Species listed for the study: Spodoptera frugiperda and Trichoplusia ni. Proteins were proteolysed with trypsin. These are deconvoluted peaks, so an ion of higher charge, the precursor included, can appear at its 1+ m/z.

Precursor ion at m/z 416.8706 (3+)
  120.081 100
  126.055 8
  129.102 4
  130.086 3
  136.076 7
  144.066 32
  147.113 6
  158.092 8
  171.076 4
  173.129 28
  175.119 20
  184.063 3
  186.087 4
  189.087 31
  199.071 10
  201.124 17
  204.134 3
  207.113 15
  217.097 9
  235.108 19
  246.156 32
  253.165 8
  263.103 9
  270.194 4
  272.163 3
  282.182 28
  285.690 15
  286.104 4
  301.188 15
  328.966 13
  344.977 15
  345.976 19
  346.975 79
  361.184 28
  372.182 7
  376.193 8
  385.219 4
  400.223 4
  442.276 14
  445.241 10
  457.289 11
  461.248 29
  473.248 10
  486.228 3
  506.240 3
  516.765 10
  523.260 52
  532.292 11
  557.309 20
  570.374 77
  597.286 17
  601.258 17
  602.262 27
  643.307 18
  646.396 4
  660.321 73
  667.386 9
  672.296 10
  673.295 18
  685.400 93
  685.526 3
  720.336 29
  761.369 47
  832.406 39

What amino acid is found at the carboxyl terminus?
Arginine (R).

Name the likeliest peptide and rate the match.
DTSLATHFNSR 0.99

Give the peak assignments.
- immonium F, 120.081
- y5+, 660.321
- y4+, 523.260
- y6+, 761.369
- y7+, 832.406
- a2+, 189.087
- y1+, 175.119
- y9++, 516.765
- y8++, 473.248
- b2-H2O+, 199.071
- y3+, 376.193
- y1-NH3+, 158.092
- y6-H2O++, 372.182
- b3-H2O+, 286.104
- y4-NH3+, 506.240

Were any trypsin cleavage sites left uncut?
No site was missed.

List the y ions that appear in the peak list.
y1, y3, y4, y5, y6, y7, y8 and y9.

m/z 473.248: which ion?
You are looking at y8++ at m/z 473.248, which corresponds to the last 8 residues (LATHFNSR), charge 2+.